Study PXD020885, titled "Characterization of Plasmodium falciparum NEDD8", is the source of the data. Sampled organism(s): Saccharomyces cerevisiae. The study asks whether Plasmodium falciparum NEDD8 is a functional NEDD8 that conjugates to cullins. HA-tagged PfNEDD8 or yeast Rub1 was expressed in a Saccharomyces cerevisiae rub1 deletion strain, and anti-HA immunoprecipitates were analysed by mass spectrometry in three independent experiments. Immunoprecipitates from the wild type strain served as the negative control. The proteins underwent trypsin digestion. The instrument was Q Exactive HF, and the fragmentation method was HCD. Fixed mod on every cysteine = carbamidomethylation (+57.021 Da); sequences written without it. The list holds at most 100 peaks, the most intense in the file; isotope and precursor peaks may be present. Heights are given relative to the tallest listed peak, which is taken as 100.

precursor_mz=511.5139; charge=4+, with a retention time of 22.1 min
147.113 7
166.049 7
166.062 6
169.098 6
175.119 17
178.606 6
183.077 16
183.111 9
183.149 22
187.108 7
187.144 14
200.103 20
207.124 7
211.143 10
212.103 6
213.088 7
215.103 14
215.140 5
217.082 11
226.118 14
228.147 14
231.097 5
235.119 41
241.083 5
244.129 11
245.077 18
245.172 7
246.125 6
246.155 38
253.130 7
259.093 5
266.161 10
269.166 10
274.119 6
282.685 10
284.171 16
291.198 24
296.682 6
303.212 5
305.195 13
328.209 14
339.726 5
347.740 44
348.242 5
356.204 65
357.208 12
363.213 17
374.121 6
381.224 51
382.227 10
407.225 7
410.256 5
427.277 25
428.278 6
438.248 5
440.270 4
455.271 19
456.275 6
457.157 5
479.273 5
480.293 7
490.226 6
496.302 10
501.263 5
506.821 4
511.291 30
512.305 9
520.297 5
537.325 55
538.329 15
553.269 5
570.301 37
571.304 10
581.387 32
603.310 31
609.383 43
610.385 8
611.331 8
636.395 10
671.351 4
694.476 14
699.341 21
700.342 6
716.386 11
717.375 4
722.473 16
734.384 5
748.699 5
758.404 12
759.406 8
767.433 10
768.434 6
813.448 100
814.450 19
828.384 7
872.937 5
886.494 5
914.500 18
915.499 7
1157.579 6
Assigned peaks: {"147.113": "y1 +K", "284.171": "y2 +H", "381.224": "y3 +P", "480.293": "y4 +V", "611.331": "y5 +M", "758.404": "y6 +F", "886.494": "y7 +K", "501.263": "y8++ +D", "228.147": "b2 +RA", "356.204": "b3 +Q", "178.606": "b3++", "455.271": "b4 +V", "570.301": "b5 +D", "699.341": "b6 +E", "828.384": "b7 +E", "266.161": "y2-H2O", "363.213": "y3-H2O", "438.248": "b4-NH3", "553.269": "b5-NH3", "328.209": "a3", "427.277": "a4", "671.351": "a6", "374.121": "int(DEE)", "357.208": "b3 iso1", "382.227": "y3 iso1", "428.278": "a4 iso1", "456.275": "b4 iso1", "571.304": "b5 iso1", "700.342": "b6 iso1", "759.406": "y6 iso1"}
Rank 1: RAQVDEETLDKFMVPHK (high, 99%)
Monoisotopic mass: 2042.0255 Da
Intensity explained: 30%
Source protein: Tryptophan--tRNA ligase, cytoplasmic (WRS1, Q12109)
Organism: Saccharomyces cerevisiae
Neutral mass: 2042.026 Da
Residues whose order the peaks leave open: R1-A2, T8-L9